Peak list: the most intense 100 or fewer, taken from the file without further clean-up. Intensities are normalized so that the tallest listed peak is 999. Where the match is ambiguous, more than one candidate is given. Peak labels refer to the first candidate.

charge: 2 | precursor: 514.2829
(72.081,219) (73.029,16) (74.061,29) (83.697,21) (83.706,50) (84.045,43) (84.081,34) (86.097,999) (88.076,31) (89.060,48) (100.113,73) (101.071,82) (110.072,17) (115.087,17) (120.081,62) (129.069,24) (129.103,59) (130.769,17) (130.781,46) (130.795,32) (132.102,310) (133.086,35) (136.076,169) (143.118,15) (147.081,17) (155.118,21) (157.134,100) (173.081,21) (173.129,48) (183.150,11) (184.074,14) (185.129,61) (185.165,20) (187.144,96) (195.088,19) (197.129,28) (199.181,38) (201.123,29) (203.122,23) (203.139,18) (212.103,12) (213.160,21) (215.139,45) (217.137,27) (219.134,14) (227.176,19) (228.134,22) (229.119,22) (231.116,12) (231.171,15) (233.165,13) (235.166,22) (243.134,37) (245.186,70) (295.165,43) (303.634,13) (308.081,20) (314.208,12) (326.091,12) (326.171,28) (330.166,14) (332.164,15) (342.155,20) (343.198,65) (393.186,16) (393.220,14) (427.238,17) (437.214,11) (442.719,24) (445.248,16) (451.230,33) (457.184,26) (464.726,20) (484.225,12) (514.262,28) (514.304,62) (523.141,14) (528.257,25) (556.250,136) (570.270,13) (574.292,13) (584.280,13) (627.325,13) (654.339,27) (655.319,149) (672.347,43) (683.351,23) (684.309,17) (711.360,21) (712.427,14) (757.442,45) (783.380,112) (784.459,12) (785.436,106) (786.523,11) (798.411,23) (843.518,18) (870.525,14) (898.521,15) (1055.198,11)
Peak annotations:
- y1, 132.102
- y2, 245.186
- b2, 195.088
- b3, 342.155
- b4, 457.184
- b5, 556.250
- b6, 655.319
- b7, 783.380
- y2-H2O, 227.176
- a5, 528.257
- a6, 627.325
- int VQ, 228.134
- imm V, 72.081
- imm Q-NH3, 84.045
- imm L/I, 86.097
- imm Q, 101.071
- imm H, 110.072
- imm F, 120.081
What it could be:
#1 GHFDVVQLL, 99%
Chemical formula: C48H74N12O13
Intensity explained: 49%
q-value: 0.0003
From protein: Ankyrin repeat and KH domain-containing protein 1 (ANKHD1, Q8IWZ3)
Protein positions: 1336-1344
Organism: Homo sapiens
Stretches of unproven order: G1-H2

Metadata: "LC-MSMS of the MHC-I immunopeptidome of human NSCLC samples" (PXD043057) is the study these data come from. Sample source (organism): Homo sapiens. Experimental condition: material: lung tumor tissue; clinical group: non-small cell lung carcinoma; extract: MHC class I immunoprecipitation (W6/32), eluted peptides. The peptides were not produced by a protease digestion step. Data were collected on orbitrap.